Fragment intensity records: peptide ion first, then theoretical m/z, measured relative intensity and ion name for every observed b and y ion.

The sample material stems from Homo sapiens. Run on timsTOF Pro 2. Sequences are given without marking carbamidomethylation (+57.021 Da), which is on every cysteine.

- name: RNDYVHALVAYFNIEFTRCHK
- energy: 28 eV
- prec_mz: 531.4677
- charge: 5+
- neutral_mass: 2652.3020
m/e	int	assignment
393.188	14	b6 2+
424.713	39	y6 2+
428.707	100	b7 2+
444.202	22	y3
485.249	38	b8 2+
489.235	36	y7 2+
534.783	29	b9 2+
545.777	42	y8 2+
549.242	11	b4
570.301	63	b10 2+
600.303	17	y4
602.798	28	y9 2+
648.310	32	b5
651.833	33	b11 2+
676.332	31	y10 2+
725.367	36	b12 2+
757.864	31	y11 2+
782.389	28	b13 2+
785.369	25	b6
848.420	21	y6
856.406	9	b7
969.490	22	b8
977.462	22	y7
1068.558	15	b9
1449.727	23	b12

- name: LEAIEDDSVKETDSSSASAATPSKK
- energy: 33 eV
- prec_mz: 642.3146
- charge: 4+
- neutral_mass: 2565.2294
m/e	int	assignment
243.134	31	b2
275.208	16	y2
314.171	57	b3
316.192	17	y6 2+
351.711	12	y7 2+
362.240	28	y3
395.227	100	y8 2+
427.255	15	b4
430.745	17	y9 2+
459.293	60	y4
474.261	8	y10 2+
517.777	12	y11 2+
550.777	10	b10 2+
556.298	14	b5
560.340	21	y5
561.293	22	y12 2+
615.298	19	b11 2+
631.377	36	y6
665.822	15	b12 2+
669.331	15	y14 2+
671.325	11	b6
702.414	12	y7
723.336	15	b13 2+
733.852	16	y15 2+
766.852	10	b14 2+
786.352	8	b7
789.446	100	y8
797.900	12	y16 2+
810.368	14	b15 2+
847.434	16	y17 2+
853.884	13	b16 2+
860.484	25	y9
873.384	11	b8
890.950	12	y18 2+
947.516	4	y10
948.463	16	y19 2+
972.452	7	b9
1005.977	29	y20 2+
1034.548	14	y11
1070.498	38	y21 2+
1100.547	9	b10
1121.580	6	y12
1127.040	11	y22 2+
1229.590	9	b11
1236.607	9	y13
1337.654	7	y14
1466.697	4	y15
1594.792	6	y16

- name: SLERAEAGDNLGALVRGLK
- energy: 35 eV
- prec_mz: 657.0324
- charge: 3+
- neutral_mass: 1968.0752
m/e	int	assignment
260.197	19	y2
317.218	14	y3
343.240	22	y6 2+
343.677	27	b6 2+
378.758	40	y7 2+
407.269	58	y8 2+
407.706	32	b8 2+
463.811	40	y9 2+
465.220	36	b9 2+
473.319	16	y4
486.267	25	b4
520.832	11	y10 2+
522.241	50	b10 2+
557.304	18	b5
572.388	31	y5
578.346	17	y11 2+
578.783	22	b11 2+
606.857	12	y12 2+
607.294	36	b12 2+
642.375	21	y13 2+
642.813	19	b13 2+
685.472	16	y6
686.347	63	b6
742.415	23	y15 2+
756.509	57	y7
757.384	40	b7
813.531	23	y8
814.405	23	b8
820.466	14	y16 2+
826.939	16	b16 2+
855.450	27	b17 2+
884.987	36	y17 2+
911.992	20	b18 2+
926.615	14	y9
929.432	41	b9
941.529	19	y18 2+
1040.657	20	y10
1043.475	100	b10
1156.559	16	b11
1213.581	6	b12
1284.618	9	b13
1397.702	11	b14

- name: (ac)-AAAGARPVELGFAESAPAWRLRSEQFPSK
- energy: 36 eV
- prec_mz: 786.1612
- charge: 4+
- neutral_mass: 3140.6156
m/e	int	assignment
313.151	42	b4
518.283	95	b11 2+
637.342	60	b7
801.431	63	y13 2+
819.418	47	b17 2+
854.936	59	b18 2+
865.453	71	b9
880.466	65	y15 2+
944.987	57	y16 2+
978.537	100	b10
1035.558	40	b11
1054.040	36	y18 2+
1082.550	70	y19 2+
1204.135	29	b23 2+
1253.664	36	b13

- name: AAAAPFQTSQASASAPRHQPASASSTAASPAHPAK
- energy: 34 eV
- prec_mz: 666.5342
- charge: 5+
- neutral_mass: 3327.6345
m/e	int	assignment
218.150	100	y2
285.156	72	b4
315.203	96	y3
519.272	90	y11 2+
523.299	61	y5
620.352	80	y6
657.336	43	b7
707.383	98	y7
725.868	89	y16 2+
758.383	75	b8
778.421	54	y8
849.458	70	y9
950.505	80	y10
1037.537	63	y11
1124.569	37	y12
1143.073	71	y24 2+
1202.580	73	b13
1282.639	26	y14

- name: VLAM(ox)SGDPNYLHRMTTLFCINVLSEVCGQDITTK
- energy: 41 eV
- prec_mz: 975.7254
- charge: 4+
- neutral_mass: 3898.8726
m/e	int	assignment
431.232	35	b4
619.290	68	y11 2+
705.378	60	y6
762.399	18	y7
922.430	100	y8
958.971	66	b17 2+
1021.498	37	y9
1032.506	5	b18 2+
1169.063	26	b20 2+
1237.573	29	y11
1275.619	42	b22 2+
1350.657	15	y12
1375.677	72	b24 2+

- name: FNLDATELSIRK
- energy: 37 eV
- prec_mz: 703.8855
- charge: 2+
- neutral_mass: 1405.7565
m/e	int	assignment
262.119	70	b2
375.203	47	b3
416.298	81	y3
490.230	64	b4
503.330	36	y4
561.267	48	b5
616.414	59	y5
745.457	51	y6
791.357	28	b7
846.504	87	y7
904.441	30	b8
917.541	88	y8
991.473	44	b9
1032.568	100	y9
1145.652	32	y10
1259.695	20	y11
1260.658	35	b11